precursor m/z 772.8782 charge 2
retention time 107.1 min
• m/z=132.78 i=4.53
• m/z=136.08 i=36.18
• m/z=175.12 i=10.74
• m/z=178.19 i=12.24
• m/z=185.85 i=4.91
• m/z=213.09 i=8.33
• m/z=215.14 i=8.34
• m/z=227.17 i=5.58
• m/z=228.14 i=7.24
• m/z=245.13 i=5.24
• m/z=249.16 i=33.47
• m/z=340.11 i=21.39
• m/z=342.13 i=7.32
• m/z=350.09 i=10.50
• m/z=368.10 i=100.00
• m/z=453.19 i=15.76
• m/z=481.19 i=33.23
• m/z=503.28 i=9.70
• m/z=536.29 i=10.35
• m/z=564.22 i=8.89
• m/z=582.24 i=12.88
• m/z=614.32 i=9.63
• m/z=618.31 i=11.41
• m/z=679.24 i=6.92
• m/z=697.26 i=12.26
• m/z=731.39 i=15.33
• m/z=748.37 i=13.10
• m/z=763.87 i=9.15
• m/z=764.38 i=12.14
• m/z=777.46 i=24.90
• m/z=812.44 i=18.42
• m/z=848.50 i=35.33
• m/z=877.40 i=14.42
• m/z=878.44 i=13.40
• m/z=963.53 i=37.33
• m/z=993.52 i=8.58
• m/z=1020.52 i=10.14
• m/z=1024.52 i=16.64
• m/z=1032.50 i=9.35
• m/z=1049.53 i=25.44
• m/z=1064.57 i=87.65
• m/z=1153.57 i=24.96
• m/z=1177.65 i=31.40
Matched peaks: y1 at 175.12, y7 at 777.46, y8 at 848.50, y9 at 963.53, y10 at 1064.57, y11 at 1177.65, b3 at 368.10, b4 at 481.19, b5 at 582.24, b6 at 697.26, b3-H2O at 350.09, b5-H2O at 564.22, a3 at 340.11, a4 at 453.19, prec-H2O^2 at 763.87, int(LT) at 215.14, int(LL) at 227.17, prec-H2O^2 M+1 at 764.38
Peptide: C[Pyro-carbamidomethyl]SHLTDAGFTLLAR - 40%; none of these - 60%
Neutral mass: 1543.742 Da

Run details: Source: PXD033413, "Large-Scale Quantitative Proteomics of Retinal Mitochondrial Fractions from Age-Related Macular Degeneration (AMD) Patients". Organism of origin: Homo sapiens. Sample details: material: retinal pigment epithelium, organelle-enriched fraction; clinical group: no AMD (Minnesota Grading System stage 1). Protease for the digest: trypsin. Spectra were acquired on Orbitrap Fusion Lumos.